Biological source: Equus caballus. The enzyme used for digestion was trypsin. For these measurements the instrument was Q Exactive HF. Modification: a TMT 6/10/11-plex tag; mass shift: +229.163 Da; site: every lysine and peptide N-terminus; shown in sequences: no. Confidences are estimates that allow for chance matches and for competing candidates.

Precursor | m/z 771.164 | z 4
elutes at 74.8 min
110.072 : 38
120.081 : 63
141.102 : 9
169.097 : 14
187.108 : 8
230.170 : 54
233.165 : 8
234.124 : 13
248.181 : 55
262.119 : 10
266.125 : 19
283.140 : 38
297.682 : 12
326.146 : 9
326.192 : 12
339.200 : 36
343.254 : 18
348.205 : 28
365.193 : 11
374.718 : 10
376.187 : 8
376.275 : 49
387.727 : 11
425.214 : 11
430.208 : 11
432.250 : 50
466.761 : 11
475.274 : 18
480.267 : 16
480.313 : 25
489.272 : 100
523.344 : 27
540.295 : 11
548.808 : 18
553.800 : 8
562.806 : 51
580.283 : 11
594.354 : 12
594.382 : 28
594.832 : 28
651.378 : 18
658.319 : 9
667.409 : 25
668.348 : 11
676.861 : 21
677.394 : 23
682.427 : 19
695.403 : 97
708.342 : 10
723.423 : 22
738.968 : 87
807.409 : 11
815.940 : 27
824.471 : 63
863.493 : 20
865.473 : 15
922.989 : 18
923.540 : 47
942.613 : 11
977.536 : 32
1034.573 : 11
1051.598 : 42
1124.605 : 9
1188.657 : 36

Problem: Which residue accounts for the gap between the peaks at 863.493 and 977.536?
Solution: Observed difference: 114.043. Matching residue: asparagine (N). Residue mass: 114.043.

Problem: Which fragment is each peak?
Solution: 376.275 y1 | 523.344 y2 | 594.382 y3 | 723.423 y4 | 824.471 y5 | 923.540 y6 | 1051.598 y7 | 1188.657 y8 | 594.832 y8(2+) | 815.940 y14(2+) | 865.473 y15(2+) | 922.989 y16(2+) | 343.254 b1 | 480.313 b2 | 594.354 b4 | 297.682 b4(2+) | 695.403 b5 | 348.205 b5(2+) | 863.493 b7 | 432.250 b7(2+) | 977.536 b8 | 489.272 b8(2+) | 1124.605 b9 | 562.806 b9(2+) | 676.861 b11(2+) | 1034.573 y7-NH3 | 677.394 b5-H2O | 339.200 b5-H2O(2+) | 387.727 b6-H2O(2+) | 480.267 b8-H2O(2+) | 553.800 b9-H2O(2+) | 668.348 b11-NH3(2+) | 667.409 a5 | 141.102 internal PA-CO | 169.097 internal PA | 234.124 internal NF-CO | 262.119 internal NF | 266.125 internal HQ | 283.140 internal PAN | 365.193 internal VHQ | 376.187 internal FLD | 430.208 internal PANF | 658.319 internal PANFLD | 110.072 H immonium | 120.081 F immonium | 230.170 intact tag

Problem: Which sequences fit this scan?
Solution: LHGGTPANFLDVGGGATVHQVTEAFK, confident

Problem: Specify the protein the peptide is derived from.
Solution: Succinate--CoA ligase [ADP-forming] subunit beta, mitochondrial (SUCLA2, A0A9L0S3T8), residues 337 to 362 (not unique: other genes encoding it, 1).

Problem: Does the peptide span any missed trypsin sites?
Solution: Missed sites: 0.